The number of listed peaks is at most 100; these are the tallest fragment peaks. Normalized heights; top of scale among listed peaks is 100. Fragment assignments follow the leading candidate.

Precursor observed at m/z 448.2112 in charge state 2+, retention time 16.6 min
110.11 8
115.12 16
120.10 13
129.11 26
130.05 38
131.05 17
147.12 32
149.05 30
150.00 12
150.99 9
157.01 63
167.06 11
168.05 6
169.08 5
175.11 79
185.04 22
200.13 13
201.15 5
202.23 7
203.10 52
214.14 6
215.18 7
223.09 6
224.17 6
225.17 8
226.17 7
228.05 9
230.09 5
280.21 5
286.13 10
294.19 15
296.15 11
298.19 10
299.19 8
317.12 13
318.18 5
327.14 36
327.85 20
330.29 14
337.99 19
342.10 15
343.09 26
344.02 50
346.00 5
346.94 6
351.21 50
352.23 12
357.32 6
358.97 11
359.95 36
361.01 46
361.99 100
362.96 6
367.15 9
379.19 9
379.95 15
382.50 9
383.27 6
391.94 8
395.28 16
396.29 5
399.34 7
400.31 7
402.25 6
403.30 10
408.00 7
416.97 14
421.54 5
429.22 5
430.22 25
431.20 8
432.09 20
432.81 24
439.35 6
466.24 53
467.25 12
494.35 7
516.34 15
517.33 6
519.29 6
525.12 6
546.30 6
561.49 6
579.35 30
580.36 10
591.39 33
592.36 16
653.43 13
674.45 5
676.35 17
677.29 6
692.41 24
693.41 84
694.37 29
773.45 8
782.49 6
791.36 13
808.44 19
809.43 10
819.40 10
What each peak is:
147.12: y1
294.19: y2
351.21: y3
466.24: y4
579.35: y5
693.41: y6
808.44: y7
203.10: b2
317.12: b3
430.22: b4
129.11: y1-18
676.35: y6-17
791.36: y7-17
185.04: b2-18
175.11: a2
402.25: a4
120.10: Imm-F
352.23: y3 isotope
431.20: b4 isotope
467.25: y4 isotope
580.36: y5 isotope
677.29: y6-17 isotope
694.37: y6 isotope
809.43: y7 isotope
Best match: SDNIDGFK
How sure: 0.99
Next best: none
Monoisotopic mass: 894.4083 Da | Explained intensity: 37% | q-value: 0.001 | Source protein: Copper amine oxidase-like N-terminal domain-containing protein (Ccel_3032, B8I8Z2) | Species: Ruminiclostridium cellulolyticum | Peptide ends: one end was not made by the enzyme

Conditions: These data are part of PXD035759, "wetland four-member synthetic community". Sample conditions: organism: Ruminiclostridium cellulolyticum + Desulfovibrio vulgaris + Methanospirillum hungatei + Methanosaeta concilii; strain: H10 + Hildenborough + JF-1 + GP6; material: cells (quad-culture cell pellet); medium: modified VM medium with 10 g/L cellulose. Enzyme: trypsin. The peptide ions were fragmented by HCD; the mass spectrometer was LTQ Orbitrap Elite. MS2 resolution: low (0.5 m/z tolerance).